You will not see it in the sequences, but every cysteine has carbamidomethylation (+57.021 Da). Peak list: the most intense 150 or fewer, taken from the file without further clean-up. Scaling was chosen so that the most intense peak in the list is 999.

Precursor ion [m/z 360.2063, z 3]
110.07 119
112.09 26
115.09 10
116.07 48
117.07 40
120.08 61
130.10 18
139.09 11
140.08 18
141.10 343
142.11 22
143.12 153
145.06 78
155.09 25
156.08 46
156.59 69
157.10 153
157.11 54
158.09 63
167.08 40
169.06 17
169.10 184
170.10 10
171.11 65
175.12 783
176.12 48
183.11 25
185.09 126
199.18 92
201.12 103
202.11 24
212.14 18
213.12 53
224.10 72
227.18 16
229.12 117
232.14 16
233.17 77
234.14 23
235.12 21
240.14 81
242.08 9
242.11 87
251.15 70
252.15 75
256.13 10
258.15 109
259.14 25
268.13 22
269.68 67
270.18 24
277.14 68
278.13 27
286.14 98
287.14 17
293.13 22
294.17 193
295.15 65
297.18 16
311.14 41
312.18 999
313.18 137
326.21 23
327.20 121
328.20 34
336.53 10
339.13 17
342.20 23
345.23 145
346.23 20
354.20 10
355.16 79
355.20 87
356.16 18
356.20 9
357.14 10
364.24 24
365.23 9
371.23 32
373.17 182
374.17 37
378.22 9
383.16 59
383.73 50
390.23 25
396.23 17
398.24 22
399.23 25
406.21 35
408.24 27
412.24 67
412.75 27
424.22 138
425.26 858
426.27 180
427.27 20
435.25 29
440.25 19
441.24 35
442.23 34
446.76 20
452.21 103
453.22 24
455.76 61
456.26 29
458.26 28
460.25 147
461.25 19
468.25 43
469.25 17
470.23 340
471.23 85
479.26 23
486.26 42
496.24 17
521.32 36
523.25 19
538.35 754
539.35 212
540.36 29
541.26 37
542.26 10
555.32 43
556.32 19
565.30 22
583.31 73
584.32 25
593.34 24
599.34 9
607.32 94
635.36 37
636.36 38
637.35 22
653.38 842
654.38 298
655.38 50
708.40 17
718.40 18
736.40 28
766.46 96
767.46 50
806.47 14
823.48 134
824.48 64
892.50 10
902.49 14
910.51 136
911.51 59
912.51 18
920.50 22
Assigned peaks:
175.12  y1
312.18  y2
156.59  y2 2+
425.26  y3
538.35  y4
269.68  y4 2+
653.38  y5
766.46  y6
383.73  y6 2+
823.48  y7
412.24  y7 2+
910.51  y8
455.76  y8 2+
336.53  y9 3+
169.10  b2
256.13  b3
541.26  b6
157.11  y1-H2O
158.09  y1-NH3
294.17  y2-H2O
408.24  y3-NH3
521.32  y4-NH3
635.36  y5-H2O
892.50  y8-H2O
446.76  y8-H2O 2+
523.25  b6-H2O
141.10  a2
354.20  precursor-H2O 3+
117.07  internal SG-CO
143.12  internal GL-CO
145.06  internal SG
157.10  internal PS-CO
167.08  internal PS-H2O
171.11  internal GL
185.09  internal PS
199.18  internal LL-CO
201.12  internal LD-CO
224.10  internal PSG-H2O
227.18  internal LL
229.12  internal LD
240.14  internal SGL-H2O
242.11  internal PSG
251.15  internal LH
258.15  internal SGL
286.14  internal GLD
342.20  internal LDL
355.20  internal PSGL
364.24  internal LLH
373.17  internal SGLD
399.23  internal GLDL
470.23  internal PSGLD
479.26  internal DLLH
583.31  internal PSGLDL
110.07  H immonium
112.09  R-NH3 immonium
142.11  a2 isotope
170.10  b2 isotope
176.12  y1 isotope
270.18  y4 2+ isotope
287.14  internal GLD isotope
313.18  y2 isotope
356.20  internal PSGL isotope
374.17  internal SGLD isotope
412.75  y7 2+ isotope
426.27  y3 isotope
427.27  y3 2nd isotope
456.26  y8 2+ isotope
471.23  internal PSGLD isotope
539.35  y4 isotope
540.36  y4 2nd isotope
542.26  b6 isotope
584.32  internal PSGLDL isotope
654.38  y5 isotope
655.38  y5 2nd isotope
767.46  y6 isotope
824.48  y7 isotope
911.51  y8 isotope
912.51  y8 2nd isotope
Possible peptides:
  APSGLDLLHR (confidence 0.99)
Modified residues: none
Molecular formula: C47H79N15O14
Intensity explained: 79%
Bonds covered: 9 of 9
Order not shown by the fragments: none

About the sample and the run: Sample source (organism): Homo sapiens. Fragmentation used: HCD.